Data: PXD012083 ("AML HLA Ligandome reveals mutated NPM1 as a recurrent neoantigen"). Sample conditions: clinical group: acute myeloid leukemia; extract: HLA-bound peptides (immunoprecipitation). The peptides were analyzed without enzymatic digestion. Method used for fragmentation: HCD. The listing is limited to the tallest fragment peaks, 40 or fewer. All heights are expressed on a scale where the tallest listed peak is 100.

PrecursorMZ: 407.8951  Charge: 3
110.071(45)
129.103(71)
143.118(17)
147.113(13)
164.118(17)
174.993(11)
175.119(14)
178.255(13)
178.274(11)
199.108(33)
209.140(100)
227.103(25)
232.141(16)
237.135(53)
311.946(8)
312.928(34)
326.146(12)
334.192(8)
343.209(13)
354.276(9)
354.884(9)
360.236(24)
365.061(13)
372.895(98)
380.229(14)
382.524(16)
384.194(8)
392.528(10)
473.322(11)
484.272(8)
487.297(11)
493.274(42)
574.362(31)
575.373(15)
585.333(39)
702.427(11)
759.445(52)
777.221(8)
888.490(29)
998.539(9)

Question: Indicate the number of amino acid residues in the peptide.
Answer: Peptide length = 11 residues.

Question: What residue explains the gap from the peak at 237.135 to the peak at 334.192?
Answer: Delta = 97.057; match: proline (P) (residue mass 97.053).

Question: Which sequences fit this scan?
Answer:
1. HVPEGQTIKGR [99%]

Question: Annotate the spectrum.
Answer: y1 175.119, y2 232.141, y3 360.236, y4 473.322, y5 574.362, y6 702.427, y7 759.445, y7++ 380.229, y8 888.490, y9++ 493.274, b2 237.135, b3 334.192, y3-NH3 343.209, y9-H2O++ 484.272, a2 209.140, internal PE-CO 199.108, internal PE 227.103, Imm-H 110.071

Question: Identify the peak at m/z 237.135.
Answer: m/z 237.135 is assigned as b2, that is, the first 2 residues (HV), charge 1+.